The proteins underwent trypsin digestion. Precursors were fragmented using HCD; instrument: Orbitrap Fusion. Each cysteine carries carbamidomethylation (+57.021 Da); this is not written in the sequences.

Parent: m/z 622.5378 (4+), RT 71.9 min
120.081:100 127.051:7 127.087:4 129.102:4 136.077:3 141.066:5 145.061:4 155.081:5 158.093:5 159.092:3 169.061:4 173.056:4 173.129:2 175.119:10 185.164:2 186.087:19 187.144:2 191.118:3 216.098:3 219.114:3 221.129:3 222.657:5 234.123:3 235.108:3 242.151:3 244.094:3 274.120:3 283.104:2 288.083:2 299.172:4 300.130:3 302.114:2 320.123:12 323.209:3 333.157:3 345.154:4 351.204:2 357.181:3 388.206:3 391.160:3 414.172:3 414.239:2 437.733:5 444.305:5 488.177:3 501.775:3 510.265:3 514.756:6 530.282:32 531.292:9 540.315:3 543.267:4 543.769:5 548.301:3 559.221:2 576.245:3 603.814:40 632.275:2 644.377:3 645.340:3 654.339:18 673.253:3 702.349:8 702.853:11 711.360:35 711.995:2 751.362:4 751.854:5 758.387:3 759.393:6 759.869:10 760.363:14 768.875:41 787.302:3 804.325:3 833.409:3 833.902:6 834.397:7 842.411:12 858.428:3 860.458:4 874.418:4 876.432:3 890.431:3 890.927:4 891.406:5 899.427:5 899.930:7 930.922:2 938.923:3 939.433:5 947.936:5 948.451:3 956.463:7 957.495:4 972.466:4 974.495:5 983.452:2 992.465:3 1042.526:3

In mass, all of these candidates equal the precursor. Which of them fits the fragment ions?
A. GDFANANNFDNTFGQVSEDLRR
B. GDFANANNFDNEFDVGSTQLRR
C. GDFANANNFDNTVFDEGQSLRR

A, peptide GDFANANNFDNTFGQVSEDLRR. Matches among the b and y ions: 19 for A, 14 for B and 15 for C.

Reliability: 0.99
Fragment assignments:
y1	175.119
y3	444.305
y3^2+	222.657
y6^2+	388.206
y7^2+	437.733
y8^2+	501.775
y9^2+	530.282
y10^2+	603.814
y11^2+	654.339
y12^2+	711.360
y13^2+	768.875
y14^2+	842.411
y15^2+	899.427
y16^2+	956.463
b2	173.056
b3	320.123
b4	391.160
b6	576.245
b8	804.325
y1-NH3	158.093
y6-NH3	758.387
y9-NH3	1042.526
y11-H2O^2+	645.340
y12-H2O^2+	702.349
y12-NH3^2+	702.853
y13-H2O^2+	759.869
y13-NH3^2+	760.363
y14-H2O^2+	833.409
y14-NH3^2+	833.902
y15-H2O^2+	890.431
y15-NH3^2+	890.927
y16-NH3^2+	947.936
y17-NH3^2+	983.452
b3-H2O	302.114
b5-NH3	488.177
b6-NH3	559.221
b7-NH3	673.253
b8-NH3	787.302
a2	145.061
internal AN	186.087
internal FA-CO	191.118
internal NT	216.098
internal FA	219.114
internal NAN	300.130
internal FAN	333.157
internal NANN	414.172
Imm-F	120.081
y14-NH3^2+ 13C	834.397
y15^2+ 13C	899.930